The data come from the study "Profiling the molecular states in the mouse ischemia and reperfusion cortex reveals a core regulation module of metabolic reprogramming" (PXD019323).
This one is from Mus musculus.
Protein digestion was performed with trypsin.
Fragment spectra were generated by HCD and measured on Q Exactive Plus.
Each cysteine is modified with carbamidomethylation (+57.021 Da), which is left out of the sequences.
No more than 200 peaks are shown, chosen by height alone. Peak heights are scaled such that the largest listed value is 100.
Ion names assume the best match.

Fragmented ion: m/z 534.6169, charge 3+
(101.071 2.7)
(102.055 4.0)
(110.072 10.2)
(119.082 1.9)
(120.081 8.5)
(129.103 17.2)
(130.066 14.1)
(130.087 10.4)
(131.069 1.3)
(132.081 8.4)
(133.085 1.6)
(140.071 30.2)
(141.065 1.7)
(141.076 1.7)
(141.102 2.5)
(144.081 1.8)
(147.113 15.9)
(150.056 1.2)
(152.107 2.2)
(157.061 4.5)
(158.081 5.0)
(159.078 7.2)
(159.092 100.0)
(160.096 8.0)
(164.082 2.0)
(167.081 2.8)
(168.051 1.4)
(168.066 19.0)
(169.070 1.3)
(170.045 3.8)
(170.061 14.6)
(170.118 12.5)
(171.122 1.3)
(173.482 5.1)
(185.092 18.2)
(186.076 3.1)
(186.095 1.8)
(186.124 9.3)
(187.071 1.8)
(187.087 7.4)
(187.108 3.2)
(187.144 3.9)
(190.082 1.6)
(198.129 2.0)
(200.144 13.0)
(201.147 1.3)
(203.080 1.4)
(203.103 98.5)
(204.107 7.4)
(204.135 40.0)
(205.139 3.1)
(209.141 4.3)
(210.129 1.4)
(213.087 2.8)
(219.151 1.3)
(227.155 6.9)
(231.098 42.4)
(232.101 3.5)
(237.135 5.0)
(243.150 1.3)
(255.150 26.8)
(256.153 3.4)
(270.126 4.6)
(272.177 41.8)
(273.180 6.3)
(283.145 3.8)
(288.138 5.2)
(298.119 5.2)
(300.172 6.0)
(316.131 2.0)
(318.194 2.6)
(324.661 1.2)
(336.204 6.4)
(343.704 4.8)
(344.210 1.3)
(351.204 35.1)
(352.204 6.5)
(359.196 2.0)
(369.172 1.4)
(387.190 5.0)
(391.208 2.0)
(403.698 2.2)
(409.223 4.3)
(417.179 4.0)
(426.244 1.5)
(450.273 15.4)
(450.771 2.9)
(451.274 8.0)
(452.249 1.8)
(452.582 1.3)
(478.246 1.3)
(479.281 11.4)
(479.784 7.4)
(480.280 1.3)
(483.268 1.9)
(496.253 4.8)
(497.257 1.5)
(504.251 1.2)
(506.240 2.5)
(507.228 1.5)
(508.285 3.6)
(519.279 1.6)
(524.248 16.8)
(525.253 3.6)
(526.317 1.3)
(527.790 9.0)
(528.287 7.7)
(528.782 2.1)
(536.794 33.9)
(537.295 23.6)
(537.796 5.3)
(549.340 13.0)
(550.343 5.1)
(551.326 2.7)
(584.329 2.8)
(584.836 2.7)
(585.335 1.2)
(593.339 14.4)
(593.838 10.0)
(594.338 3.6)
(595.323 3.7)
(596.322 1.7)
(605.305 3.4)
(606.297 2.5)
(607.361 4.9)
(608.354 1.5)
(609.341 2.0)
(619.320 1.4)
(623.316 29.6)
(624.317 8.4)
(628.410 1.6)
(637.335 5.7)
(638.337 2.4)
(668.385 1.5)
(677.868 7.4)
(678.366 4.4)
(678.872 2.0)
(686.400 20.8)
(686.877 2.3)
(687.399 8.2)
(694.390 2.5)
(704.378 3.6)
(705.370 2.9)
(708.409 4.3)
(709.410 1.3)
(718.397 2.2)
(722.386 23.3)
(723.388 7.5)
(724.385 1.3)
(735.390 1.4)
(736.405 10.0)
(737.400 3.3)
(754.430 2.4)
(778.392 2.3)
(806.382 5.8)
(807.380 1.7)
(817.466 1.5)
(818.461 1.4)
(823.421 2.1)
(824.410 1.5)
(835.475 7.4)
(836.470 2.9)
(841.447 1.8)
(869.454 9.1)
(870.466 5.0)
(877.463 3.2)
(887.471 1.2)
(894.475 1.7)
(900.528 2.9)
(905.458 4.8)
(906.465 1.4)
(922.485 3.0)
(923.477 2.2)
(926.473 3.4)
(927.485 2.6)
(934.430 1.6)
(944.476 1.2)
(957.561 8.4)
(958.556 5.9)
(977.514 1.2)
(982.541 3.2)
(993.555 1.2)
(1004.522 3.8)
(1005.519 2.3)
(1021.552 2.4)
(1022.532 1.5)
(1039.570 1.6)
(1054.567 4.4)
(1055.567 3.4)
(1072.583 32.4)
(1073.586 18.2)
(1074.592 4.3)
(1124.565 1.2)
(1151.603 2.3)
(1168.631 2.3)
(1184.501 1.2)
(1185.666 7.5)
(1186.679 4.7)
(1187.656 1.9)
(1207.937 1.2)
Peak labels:
| m/z | ion |
|---|---|
| 147.11 | y1 |
| 204.14 | y2 |
| 351.20 | y3 |
| 450.27 | y4 |
| 549.34 | y5 |
| 686.40 | y6 |
| 343.70 | y6^2+ |
| 900.53 | y7 |
| 957.56 | y8 |
| 479.28 | y8^2+ |
| 1072.58 | y9 |
| 536.79 | y9^2+ |
| 1185.67 | y10 |
| 593.34 | y10^2+ |
| 231.10 | b2 |
| 417.18 | b3 |
| 129.10 | y1-H2O |
| 130.09 | y1-NH3 |
| 186.12 | y2-H2O |
| 187.11 | y2-NH3 |
| 1054.57 | y9-H2O |
| 527.79 | y9-H2O^2+ |
| 1168.63 | y10-NH3 |
| 584.33 | y10-H2O^2+ |
| 677.87 | y11-NH3^2+ |
| 213.09 | b2-H2O |
| 203.10 | a2 |
| 209.14 | internal HV-CO |
| 237.14 | internal HV |
| 272.18 | internal WL-CO |
| 288.14 | internal EW-CO |
| 298.12 | internal EW-H2O |
| 300.17 | internal WL |
| 316.13 | internal EW |
| 336.20 | internal HVV |
| 387.19 | internal DGK[hydroxyisobutyryl] |
| 409.22 | internal GK[hydroxyisobutyryl]H |
| 524.25 | internal DGK[hydroxyisobutyryl]H |
| 102.06 | imm. E |
| 110.07 | imm. H |
| 120.08 | imm. F |
| 159.09 | imm. W |
| 160.10 | imm. W isotope |
| 204.11 | a2 isotope |
| 205.14 | y2 isotope |
| 232.10 | b2 isotope |
| 273.18 | internal WL-CO isotope |
| 352.20 | y3 isotope |
| 451.27 | y4 isotope |
| 479.78 | y8^2+ isotope |
| 525.25 | internal DGK[hydroxyisobutyryl]H isotope |
| 528.29 | y9-H2O^2+ isotope |
| 537.30 | y9^2+ isotope |
| 537.80 | y9^2+ 2nd isotope |
| 550.34 | y5 isotope |
| 584.84 | y10-H2O^2+ isotope |
| 585.34 | y10-H2O^2+ 2nd isotope |
| 593.84 | y10^2+ isotope |
| 594.34 | y10^2+ 2nd isotope |
| 678.37 | y11-NH3^2+ isotope |
| 678.87 | y11-NH3^2+ 2nd isotope |
| 687.40 | y6 isotope |
| 958.56 | y8 isotope |
| 1055.57 | y9-H2O isotope |
| 1073.59 | y9 isotope |
| 1074.59 | y9 2nd isotope |
| 1186.68 | y10 isotope |
Possible sequences:
1. TEWLDGK[hydroxyisobutyryl]HVVFGK (confidence 90%)
PTMs: hydroxyisobutyrylation on K7
Mass error: +2.4 ppm
Share of listed intensity explained: 62%
Bond coverage: 11 of 12
Observed mass: 1600.829 Da
Residues whose order the peaks leave open: T1-E2